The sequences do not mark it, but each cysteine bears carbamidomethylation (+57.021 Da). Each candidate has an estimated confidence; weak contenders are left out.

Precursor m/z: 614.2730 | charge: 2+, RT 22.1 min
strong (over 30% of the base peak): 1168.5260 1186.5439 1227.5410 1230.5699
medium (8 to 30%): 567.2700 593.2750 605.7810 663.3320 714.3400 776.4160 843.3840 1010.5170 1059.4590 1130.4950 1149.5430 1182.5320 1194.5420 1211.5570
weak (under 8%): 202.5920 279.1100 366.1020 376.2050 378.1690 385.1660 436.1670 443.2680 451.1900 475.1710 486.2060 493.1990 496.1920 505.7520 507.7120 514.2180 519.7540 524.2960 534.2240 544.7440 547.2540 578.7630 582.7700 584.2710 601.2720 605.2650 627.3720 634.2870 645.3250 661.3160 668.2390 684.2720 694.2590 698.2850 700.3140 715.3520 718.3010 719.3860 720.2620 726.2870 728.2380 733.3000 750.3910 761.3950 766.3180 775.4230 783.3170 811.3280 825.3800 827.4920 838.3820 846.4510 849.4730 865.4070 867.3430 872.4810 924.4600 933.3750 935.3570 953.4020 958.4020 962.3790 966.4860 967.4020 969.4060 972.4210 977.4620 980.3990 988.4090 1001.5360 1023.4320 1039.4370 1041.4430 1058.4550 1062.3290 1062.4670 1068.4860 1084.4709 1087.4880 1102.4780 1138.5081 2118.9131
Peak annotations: y5 = 567.2700; y6 = 714.3400; y7 = 843.3840; y8 = 972.4210; y9 = 1059.4590; y10 = 1130.4950; b4 = 385.1660; b5 = 514.2180; b7 = 718.3010; b9 = 980.3990; y7-H2O = 825.3800; y9-H2O = 1041.4430; b9-H2O = 962.3790; precursor-H2O++ = 605.2650; precursor = 1227.5410
Possible identities:
* PASEEFGFDTK (99%)
Mods: none
Calculated mass: 1226.5455 Da
Error: -11.5 ppm
Share of listed intensity explained: 35%
Bonds covered: 8 of 10
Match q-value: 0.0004
Source protein: Double-strand-break repair protein rad21 (PDIGIT_LOCUS7648, A0A9W4UGI2)
Location: 204-214
Organism: Periconia digitata
Precursor neutral mass: 1226.531 Da
Order taken from the database: F8-D9, T10-K11

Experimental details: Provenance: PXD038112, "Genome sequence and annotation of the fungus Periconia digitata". Biological source: Periconia digitata. Proteomic data were generated to support genome annotation of the fungus Periconia digitata, grown in several liquid media. Mycelium proteins were extracted sequentially with different buffers and analysed by LC-MS/MS. The sample: strain: Y3 (CNCM I-4278); material: mycelium. The proteins had been digested by trypsin. Mass spectrometer: timsTOF Pro.